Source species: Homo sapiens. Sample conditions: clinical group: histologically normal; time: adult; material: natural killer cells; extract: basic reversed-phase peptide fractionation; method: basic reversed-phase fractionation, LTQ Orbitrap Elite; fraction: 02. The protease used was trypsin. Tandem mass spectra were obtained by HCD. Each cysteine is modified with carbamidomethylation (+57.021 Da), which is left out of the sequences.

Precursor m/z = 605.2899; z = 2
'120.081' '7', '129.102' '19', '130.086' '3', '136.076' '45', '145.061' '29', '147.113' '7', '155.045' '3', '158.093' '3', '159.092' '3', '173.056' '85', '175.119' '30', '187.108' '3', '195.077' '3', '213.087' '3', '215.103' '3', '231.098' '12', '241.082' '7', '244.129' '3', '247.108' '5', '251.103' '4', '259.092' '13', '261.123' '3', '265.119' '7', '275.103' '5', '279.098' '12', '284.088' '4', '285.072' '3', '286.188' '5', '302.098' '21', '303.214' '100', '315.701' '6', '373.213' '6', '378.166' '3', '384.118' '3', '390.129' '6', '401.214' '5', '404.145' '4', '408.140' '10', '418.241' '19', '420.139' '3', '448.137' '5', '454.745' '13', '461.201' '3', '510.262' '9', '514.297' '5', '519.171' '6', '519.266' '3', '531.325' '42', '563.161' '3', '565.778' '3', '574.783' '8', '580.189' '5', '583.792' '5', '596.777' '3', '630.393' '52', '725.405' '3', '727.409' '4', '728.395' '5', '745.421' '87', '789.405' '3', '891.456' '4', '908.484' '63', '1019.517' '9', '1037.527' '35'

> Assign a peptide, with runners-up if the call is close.
[Carbamyl]-EEYDVLDKR
ID confidence: 0.99

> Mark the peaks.
y(1) (175.119), y(2) (303.214), y(3) (418.241), y(4) (531.325), y(5) (630.393), y(5) 2+ (315.701), y(6) (745.421), y(6) 2+ (373.213), y(7) (908.484), y(7) 2+ (454.745), y(8) (1037.527), y(8) 2+ (519.266), b(1) (173.056), b(2) (302.098), b(4) (580.189), y(1)-NH3 (158.093), y(2)-NH3 (286.188), y(3)-NH3 (401.214), y(4)-NH3 (514.297), y(6)-H2O (727.409), y(6)-NH3 (728.395), y(7)-NH3 (891.456), y(8)-H2O (1019.517), y(8)-H2O 2+ (510.262), b(2)-H2O (284.088), a(1) (145.061), prec-NH3 2+ (596.777), internal DV-CO (187.108), internal DV (215.103), internal DK (244.129), internal YD-CO (251.103), internal YD (279.098), internal YDV (378.166), internal EYD-H2O (390.129), internal EYD (408.140), imm(Y) (136.076)

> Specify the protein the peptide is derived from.
T-cell surface glycoprotein CD3 zeta chain (CD247, P20963), residues 81 to 89.

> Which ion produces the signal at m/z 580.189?
Identity of m/z 580.189: b(4) - the first 4 residues (EEYD), charge 1+.

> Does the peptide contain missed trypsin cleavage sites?
The chain stayed uncut after K8, which makes 1.

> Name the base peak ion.
The ion at m/z 303.214 is y(2), corresponding to the last 2 residues (KR), charge 1+.